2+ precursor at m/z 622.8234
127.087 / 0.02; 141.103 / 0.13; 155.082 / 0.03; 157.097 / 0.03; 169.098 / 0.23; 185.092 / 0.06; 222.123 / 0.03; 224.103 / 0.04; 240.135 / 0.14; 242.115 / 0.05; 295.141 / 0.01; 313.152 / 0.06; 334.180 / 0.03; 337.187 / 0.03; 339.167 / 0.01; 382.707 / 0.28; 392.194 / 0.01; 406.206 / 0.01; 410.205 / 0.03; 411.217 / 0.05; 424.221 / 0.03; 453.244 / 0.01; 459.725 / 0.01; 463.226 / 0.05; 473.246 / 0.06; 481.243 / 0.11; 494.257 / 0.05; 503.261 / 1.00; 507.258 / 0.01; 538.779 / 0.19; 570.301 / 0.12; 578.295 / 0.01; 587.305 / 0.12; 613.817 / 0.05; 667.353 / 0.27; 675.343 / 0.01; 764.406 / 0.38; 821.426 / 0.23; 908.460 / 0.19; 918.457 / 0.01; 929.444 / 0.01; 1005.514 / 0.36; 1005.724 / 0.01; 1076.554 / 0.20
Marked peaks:
mz,ion
473.246,y5
570.301,y6
667.353,y7
334.180,y7^2+
764.406,y8
382.707,y8^2+
821.426,y9
411.217,y9^2+
908.460,y10
1005.514,y11
503.261,y11^2+
1076.554,y12
538.779,y12^2+
587.305,y13^2+
169.098,b2
240.135,b3
337.187,b4
424.221,b5
481.243,b6
578.295,b7
675.343,b8
494.257,y11-H2O^2+
222.123,b3-H2O
406.206,b5-H2O
463.226,b6-H2O
141.103,a2
453.244,a6
613.817,precursor-H2O^2+
127.087,int. GP-CO
155.082,int. GP
157.097,int. PS-CO
185.092,int. PS
224.103,int. PSG-H2O
242.115,int. PSG
313.152,int. APSG
339.167,int. PSGP
410.205,int. PAPSG
507.258,int. PAPSGP
Match: APAPSGPPPPGSGR
Estimated confidence: high, 99%
Other candidates: none in contention
Modified residues: none | Elemental formula: C54H85N17O17 | Precursor error: +1.1 ppm | Share of listed intensity explained: 98% | Bonds covered: 9 of 13 | Source protein: Receptor expression-enhancing protein 1 (REEP1, Q9H902) | Residues: 164-177 | Observed mass: 1243.632 Da | Order not fixed by the main ion series: P10-R14

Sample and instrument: Derived from Homo sapiens. The peptide ions were fragmented by HCD.